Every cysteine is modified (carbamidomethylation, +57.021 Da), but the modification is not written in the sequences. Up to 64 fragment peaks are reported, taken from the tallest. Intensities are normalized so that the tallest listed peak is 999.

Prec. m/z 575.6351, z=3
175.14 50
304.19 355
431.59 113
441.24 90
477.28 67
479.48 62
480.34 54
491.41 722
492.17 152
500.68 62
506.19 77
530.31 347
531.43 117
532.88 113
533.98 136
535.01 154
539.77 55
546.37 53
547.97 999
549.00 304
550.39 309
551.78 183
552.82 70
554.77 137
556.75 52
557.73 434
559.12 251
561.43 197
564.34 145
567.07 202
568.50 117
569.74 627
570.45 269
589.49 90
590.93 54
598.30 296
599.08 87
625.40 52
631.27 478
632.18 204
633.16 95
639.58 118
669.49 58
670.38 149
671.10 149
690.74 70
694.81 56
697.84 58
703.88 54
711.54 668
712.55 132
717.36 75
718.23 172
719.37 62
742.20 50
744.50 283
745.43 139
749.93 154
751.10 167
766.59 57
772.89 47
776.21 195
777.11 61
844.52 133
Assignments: 175.14 -> y1 +R, 304.19 -> y2 +E, 530.31 -> y4 +PE, 631.27 -> y5 +T, 744.50 -> y6 +L, 441.24 -> y7++ +H, 590.93 -> y10++ +PMA, 639.58 -> y11++ +P, 717.36 -> y12++ +R, 844.52 -> b7, 491.41 -> b8++ +H, 547.97 -> b9++ +L, 598.30 -> b10++ +T, 711.54 -> b12++ +PE, 776.21 -> b13++ +E, 625.40 -> b5-NH3, 589.49 -> b10-H2O++, 569.74 -> prec-H2O+++, 531.43 -> y4 13C, 632.18 -> y5 13C, 745.43 -> y6 13C
Sequence: YKRPPMAHLTPEER
Match confidence: confident, 99%
Elemental formula: C76H121N23O21S
Share of listed intensity explained: 53%
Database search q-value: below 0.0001
Residues whose order the peaks leave open: Y1-K2, P5-A7, P11-E12

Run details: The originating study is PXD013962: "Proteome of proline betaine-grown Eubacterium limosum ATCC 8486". Derived from Eubacterium limosum. Digested with trypsin. Instrument of acquisition: Orbitrap Fusion. Expect fragment mass errors of up to 0.5 m/z.